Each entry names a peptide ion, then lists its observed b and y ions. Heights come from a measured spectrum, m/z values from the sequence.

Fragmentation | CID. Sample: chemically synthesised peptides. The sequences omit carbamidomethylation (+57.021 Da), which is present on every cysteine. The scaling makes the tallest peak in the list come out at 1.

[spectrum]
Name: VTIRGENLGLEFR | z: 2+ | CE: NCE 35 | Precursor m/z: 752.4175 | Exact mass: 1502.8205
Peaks
314.207;0.01 b(3)
322.187;0.53 y(2)
442.253;0.05 b(8)(2+)
451.230;0.06 y(3)
470.309;0.16 b(4)
489.256;0.01 y(8)(2+)
527.306;0.03 b(10)(2+)
527.330;0.03 b(5)
564.314;0.07 y(4)
591.828;0.04 b(11)(2+)
595.817;0.03 y(10)(2+)
621.336;0.26 y(5)
652.359;0.08 y(11)(2+)
656.373;0.28 b(6)
665.362;0.06 b(12)(2+)
702.883;0.07 y(12)(2+)
734.420;0.92 y(6)
770.416;0.13 b(7)
848.462;0.33 y(7)
883.500;0.09 b(8)
940.521;0.11 b(9)
977.505;0.06 y(8)
1034.526;0.63 y(9)
1053.605;0.20 b(10)
1182.648;1.00 b(11)
1190.628;0.01 y(10)
1303.712;0.01 y(11)
1329.716;0.15 b(12)

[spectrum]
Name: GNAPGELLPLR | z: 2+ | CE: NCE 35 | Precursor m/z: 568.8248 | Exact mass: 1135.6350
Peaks
172.072;0.03 b(2)
175.119;0.01 y(1)
243.109;0.08 b(3)
288.203;0.01 y(2)
306.216;0.01 y(5)(2+)
340.162;0.01 b(4)
385.256;0.44 y(3)
397.183;0.01 b(5)
447.774;1.00 y(8)(2+)
483.293;0.31 y(9)(2+)
498.340;0.16 y(4)
526.226;0.03 b(6)
540.314;0.01 y(10)(2+)
611.424;0.09 y(5)
639.310;0.07 b(7)
740.466;0.02 y(6)
752.394;0.16 b(8)
797.488;0.04 y(7)
849.446;0.01 b(9)
894.541;0.32 y(8)
962.531;0.01 b(10)
965.578;0.01 y(9)

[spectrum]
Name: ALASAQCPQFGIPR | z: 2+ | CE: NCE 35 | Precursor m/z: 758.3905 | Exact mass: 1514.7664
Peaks
256.166;0.01 b(3)
272.172;0.57 y(2)
343.198;0.03 b(4)
385.256;0.06 y(3)
407.732;0.01 y(7)(2+)
414.235;0.08 b(5)
442.277;0.25 y(4)
487.747;0.01 y(8)(2+)
542.293;0.16 b(6)
551.777;0.04 y(9)(2+)
587.295;0.04 y(10)(2+)
589.346;0.16 y(5)
630.811;0.23 y(11)(2+)
666.330;0.19 y(12)(2+)
702.324;0.33 b(7)
717.404;0.02 y(6)
722.872;0.02 y(13)(2+)
799.377;0.01 b(8)
814.457;0.91 y(7)
927.435;0.08 b(9)
974.488;0.69 y(8)
1074.504;0.17 b(10)
1102.546;0.40 y(9)
1131.525;0.07 b(11)
1173.583;0.12 y(10)
1244.609;1.00 b(12)
1260.615;0.07 y(11)
1331.652;0.03 y(12)
1341.662;0.02 b(13)

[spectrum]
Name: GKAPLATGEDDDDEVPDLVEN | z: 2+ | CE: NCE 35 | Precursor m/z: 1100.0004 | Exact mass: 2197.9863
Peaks
354.214;0.01 b(4)
361.172;0.01 y(3)
467.298;0.01 b(5)
474.256;0.01 y(4)
538.335;0.02 b(6)
589.283;0.01 y(5)
639.382;0.02 b(7)
643.281;0.01 b(13)(2+)
686.336;0.43 y(6)
696.404;0.01 b(8)
757.336;0.01 b(15)(2+)
785.404;0.05 y(7)
805.863;0.01 b(16)(2+)
825.446;0.03 b(9)
863.376;0.02 b(17)(2+)
914.447;0.03 y(8)
919.918;0.10 b(18)(2+)
940.473;0.04 b(10)
969.452;0.23 b(19)(2+)
1029.474;0.04 y(9)
1033.974;0.15 b(20)(2+)
1055.500;0.05 b(11)
1071.490;0.01 y(20)(2+)
1144.500;0.01 y(10)
1170.527;0.03 b(12)
1259.527;0.01 y(11)
1285.554;0.05 b(13)
1374.554;0.01 y(12)
1414.597;0.08 b(14)
1503.597;0.01 y(13)
1513.665;1.00 b(15)
1560.618;0.02 y(14)
1610.718;0.01 b(16)
1661.666;0.02 y(15)
1725.745;0.04 b(17)
1732.703;0.02 y(16)
1838.829;0.03 b(18)
1845.787;0.01 y(17)
1937.897;0.01 b(19)
1942.840;0.02 y(18)

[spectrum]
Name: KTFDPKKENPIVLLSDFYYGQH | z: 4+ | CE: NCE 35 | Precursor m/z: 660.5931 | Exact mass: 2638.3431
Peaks
230.150;0.01 b(2)
239.803;0.01 b(6)(3+)
252.614;0.03 y(4)(2+)
282.501;0.01 b(7)(3+)
284.135;0.03 y(2)
295.153;0.01 b(5)(2+)
325.515;0.03 b(8)(3+)
334.145;0.09 y(5)(2+)
341.157;0.28 y(3)
359.200;0.02 b(6)(2+)
363.529;0.01 b(9)(3+)
377.218;0.02 b(3)
407.680;0.13 y(6)(2+)
423.248;0.03 b(7)(2+)
433.575;0.05 b(11)(3+)
465.193;0.07 y(7)(2+)
466.598;0.05 b(12)(3+)
492.245;0.31 b(4)
504.220;1.00 y(4)
504.292;1.00 b(13)(3+)
508.709;0.07 y(8)(2+)
541.987;0.57 b(14)(3+)
544.790;0.05 b(9)(2+)
565.251;0.17 y(9)(2+)
570.998;0.48 b(15)(3+)
593.317;0.09 b(10)(2+)
609.340;0.60 b(16)(3+)
621.793;0.08 y(10)(2+)
641.660;0.17 y(16)(3+)
649.859;0.20 b(11)(2+)
667.283;0.46 y(5)
671.327;0.04 y(11)(2+)
684.358;0.09 y(17)(3+)
699.393;0.15 b(12)(2+)
712.717;0.93 b(18)(3+)
716.709;0.18 y(18)(3+)
717.393;0.11 b(6)
727.869;0.05 y(12)(2+)
755.051;0.04 y(19)(3+)
755.935;0.38 b(13)(2+)
776.396;0.08 y(13)(2+)
786.079;0.18 b(20)(3+)
812.477;0.40 b(14)(2+)
814.352;0.29 y(6)
828.765;0.15 b(21)(3+)
833.417;0.07 y(14)(2+)
837.757;0.07 y(21)(3+)
845.488;0.05 b(7)
855.993;0.22 b(15)(2+)
897.938;0.03 y(15)(2+)
913.507;0.73 b(16)(2+)
929.379;0.21 y(7)
961.986;0.02 y(16)(2+)
974.531;0.01 b(8)
987.041;0.45 b(17)(2+)
1016.411;0.21 y(8)
1026.033;0.01 y(17)(2+)
1068.572;0.19 b(18)(2+)
1074.560;0.01 y(18)(2+)
1088.573;0.01 b(9)
1129.495;0.02 y(9)
1178.615;0.01 b(20)(2+)
1185.626;0.01 b(10)
1242.579;0.01 y(10)
1242.644;0.01 b(21)(2+)
1341.647;0.01 y(11)
1454.731;0.01 y(12)
1510.863;0.01 b(13)
1551.784;0.01 y(13)
1623.947;0.01 b(14)

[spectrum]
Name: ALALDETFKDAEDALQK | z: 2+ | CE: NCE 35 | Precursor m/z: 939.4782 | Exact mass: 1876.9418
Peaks
275.171;0.03 y(2)
369.250;0.06 b(4)
388.255;0.09 y(3)
445.217;0.03 y(8)(2+)
459.293;0.59 y(4)
484.277;0.06 b(5)
509.264;0.05 y(9)(2+)
574.320;0.33 y(5)
588.301;0.06 b(11)(2+)
613.319;0.12 b(6)
633.322;0.09 y(11)(2+)
652.822;0.04 b(12)(2+)
697.844;0.14 y(12)(2+)
703.362;0.11 y(6)
710.336;0.23 b(13)(2+)
714.367;0.18 b(7)
745.854;0.22 b(14)(2+)
755.357;0.24 y(13)(2+)
774.399;0.52 y(7)
802.396;0.13 b(15)(2+)
811.899;0.40 y(14)(2+)
847.418;0.97 y(15)(2+)
861.435;0.16 b(8)
889.426;0.80 y(8)
903.960;0.30 y(16)(2+)
989.530;0.06 b(9)
1017.521;0.52 y(9)
1104.557;0.46 b(10)
1164.589;0.43 y(10)
1175.594;0.23 b(11)
1265.637;0.46 y(11)
1304.637;0.34 b(12)
1394.680;0.27 y(12)
1419.664;1.00 b(13)
1490.701;0.22 b(14)
1509.707;0.38 y(13)
1603.785;0.34 b(15)
1622.791;0.02 y(14)
1693.828;0.03 y(15)
1731.844;0.12 b(16)

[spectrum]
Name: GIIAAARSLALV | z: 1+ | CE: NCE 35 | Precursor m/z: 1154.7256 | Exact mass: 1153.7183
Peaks
355.234;0.02 b(4)
415.292;0.01 y(4)
426.271;0.05 b(5)
497.308;0.09 b(6)
502.324;0.01 y(5)
653.409;0.39 b(7)
658.425;0.06 y(6)
729.462;0.07 y(7)
740.441;0.14 b(8)
800.499;0.07 y(8)
853.525;0.11 b(9)
871.536;0.10 y(9)
924.562;0.34 b(10)
984.620;0.04 y(10)
1037.647;1.00 b(11)
1097.704;0.01 y(11)

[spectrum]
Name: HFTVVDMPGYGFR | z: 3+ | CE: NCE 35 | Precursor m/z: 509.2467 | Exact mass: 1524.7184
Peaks
175.119;0.02 y(1)
190.108;0.01 y(3)(2+)
243.129;0.02 b(4)(2+)
271.640;0.01 y(4)(2+)
285.135;0.01 b(2)
292.663;0.02 b(5)(2+)
300.150;0.01 y(5)(2+)
322.187;0.03 y(2)
348.677;1.00 y(6)(2+)
350.177;0.05 b(6)(2+)
379.209;0.14 y(3)
386.182;0.01 b(3)
414.197;0.12 y(7)(2+)
415.697;0.22 b(7)(2+)
464.223;0.14 b(8)(2+)
471.711;0.09 y(8)(2+)
485.251;0.09 b(4)
492.734;0.18 b(9)(2+)
521.245;0.02 y(9)(2+)
542.272;0.09 y(4)
574.266;0.12 b(10)(2+)
584.319;0.06 b(5)
599.294;0.15 y(5)
602.776;0.03 b(11)(2+)
621.303;0.03 y(11)(2+)
676.311;0.02 b(12)(2+)
696.346;0.61 y(6)
699.346;0.50 b(6)
827.387;0.02 y(7)
830.387;0.57 b(7)
942.414;0.02 y(8)
984.461;0.01 b(9)